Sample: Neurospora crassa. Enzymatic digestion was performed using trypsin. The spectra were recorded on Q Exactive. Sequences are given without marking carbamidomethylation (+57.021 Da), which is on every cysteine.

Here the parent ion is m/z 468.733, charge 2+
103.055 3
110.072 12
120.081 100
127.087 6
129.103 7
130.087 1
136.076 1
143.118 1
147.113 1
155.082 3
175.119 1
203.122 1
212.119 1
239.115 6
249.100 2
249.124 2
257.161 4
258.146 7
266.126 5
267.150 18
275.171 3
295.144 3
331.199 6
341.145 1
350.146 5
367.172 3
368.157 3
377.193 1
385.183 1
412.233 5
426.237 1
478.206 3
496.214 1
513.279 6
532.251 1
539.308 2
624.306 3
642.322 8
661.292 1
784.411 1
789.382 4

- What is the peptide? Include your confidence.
  FFETHQK (near certain)

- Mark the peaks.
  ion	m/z
immonium H	110.072
immonium F	120.081
y1-H2O	129.103
y1-NH3	130.087
y1	147.113
internal TH	239.115
y2-H2O	257.161
y2-NH3	258.146
internal HQ	266.126
a2	267.150
y2	275.171
b2	295.144
internal ETH-H2O	350.146
internal THQ	367.172
internal ETH	368.157
y3	412.233
internal ETHQ	496.214
y4	513.279
y5-H2O	624.306
y5	642.322
y6	789.382

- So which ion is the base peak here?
  The peak at m/z 120.081 belongs to immonium F, i.e. the immonium ion of phenylalanine.